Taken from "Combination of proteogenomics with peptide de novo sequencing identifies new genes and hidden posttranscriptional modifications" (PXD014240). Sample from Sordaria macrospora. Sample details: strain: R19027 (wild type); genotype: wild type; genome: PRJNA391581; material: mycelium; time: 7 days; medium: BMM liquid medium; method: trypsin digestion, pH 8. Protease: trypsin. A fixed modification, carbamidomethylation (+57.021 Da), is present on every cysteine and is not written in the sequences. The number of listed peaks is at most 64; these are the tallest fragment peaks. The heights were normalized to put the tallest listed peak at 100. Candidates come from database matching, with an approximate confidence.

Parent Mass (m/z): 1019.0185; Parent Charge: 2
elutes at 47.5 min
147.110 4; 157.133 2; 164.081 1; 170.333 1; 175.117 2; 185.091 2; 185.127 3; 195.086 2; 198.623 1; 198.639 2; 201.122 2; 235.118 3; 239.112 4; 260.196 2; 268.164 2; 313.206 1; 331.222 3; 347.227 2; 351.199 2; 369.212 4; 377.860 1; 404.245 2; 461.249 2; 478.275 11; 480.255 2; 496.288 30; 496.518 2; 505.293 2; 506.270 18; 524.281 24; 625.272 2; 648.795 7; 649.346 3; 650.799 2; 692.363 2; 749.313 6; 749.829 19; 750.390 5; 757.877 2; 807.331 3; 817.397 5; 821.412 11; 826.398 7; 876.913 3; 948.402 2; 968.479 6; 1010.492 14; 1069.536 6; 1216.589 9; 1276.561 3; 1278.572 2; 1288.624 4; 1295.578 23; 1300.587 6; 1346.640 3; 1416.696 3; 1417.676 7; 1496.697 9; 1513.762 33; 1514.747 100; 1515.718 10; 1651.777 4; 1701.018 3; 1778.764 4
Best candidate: ALTTHPAEFTFATGSTGSIK
Confidence in the match: 99%
Alternatives: -
Mods: none; Formula: C91H141N23O30; Monoisotopic mass: 2036.0215 Da; Share of listed intensity explained: 67%; Backbone bonds with an ion: 15 of 19; Neutral mass: 2036.022 Da; Residues whose order the peaks leave open: A1-L2, T3-H5, G14-S15
Fragment matches:
147.110	y1
157.133	a2
185.127	b2
201.122	internal SI
235.118	internal HP
239.112	internal TH
260.196	y2
268.164	b3-H2O
347.227	y3
369.212	b4-H2O
404.245	y4
496.288	a5
505.293	y5
506.270	b5-H2O
524.281	b5
649.346	y7
692.363	b7
750.390	y8
757.877	b15-H2O++
817.397	b16++
821.412	b8
968.479	b9
1010.492	parent-NH3++
1069.536	b10
1216.589	b11
1416.696	y14
1496.697	y15-NH3
1513.762	y15
1514.747	b15-H2O